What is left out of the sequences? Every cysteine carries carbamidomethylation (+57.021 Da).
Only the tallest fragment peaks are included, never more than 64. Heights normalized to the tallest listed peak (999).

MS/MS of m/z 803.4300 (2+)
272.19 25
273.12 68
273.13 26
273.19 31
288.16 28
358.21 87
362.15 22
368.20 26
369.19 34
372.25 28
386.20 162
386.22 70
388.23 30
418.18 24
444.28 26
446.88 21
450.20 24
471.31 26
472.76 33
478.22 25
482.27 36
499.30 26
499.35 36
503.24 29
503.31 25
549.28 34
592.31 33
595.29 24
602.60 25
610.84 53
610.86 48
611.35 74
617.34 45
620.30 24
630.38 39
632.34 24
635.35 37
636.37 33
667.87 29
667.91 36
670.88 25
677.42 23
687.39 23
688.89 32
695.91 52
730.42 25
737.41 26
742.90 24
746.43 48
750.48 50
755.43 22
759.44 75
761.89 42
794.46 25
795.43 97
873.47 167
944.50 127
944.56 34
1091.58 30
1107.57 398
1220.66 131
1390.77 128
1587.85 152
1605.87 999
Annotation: b(3) 273.12; a(4) 358.21; b(4) 386.20; y(8) 2+ 472.76; b(5)-NH3 482.27; y(10) 2+ 610.84; y(5) 630.38; y(13)-H2O 2+ 737.41; y(6) 759.44; y(7) 873.47; y(8) 944.50; y(9) 1107.57; y(10) 1220.66; y(12) 1390.77
Assignment: NTGLIYANEMKVPR
ID confidence: 70%
Runners-up: NTGIIYANEMKVPR, 30%
Precursor neutral mass: 1604.845 Da

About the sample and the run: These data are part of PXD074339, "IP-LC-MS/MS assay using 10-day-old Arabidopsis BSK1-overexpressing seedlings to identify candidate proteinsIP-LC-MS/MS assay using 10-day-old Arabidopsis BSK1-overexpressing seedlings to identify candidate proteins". Organism: Arabidopsis thaliana. Sample details: material: seedlings; time: 10 days; extract: anti-GFP immunoprecipitation. Proteins were digested with trypsin. These are CID spectra acquired on timsTOF Pro.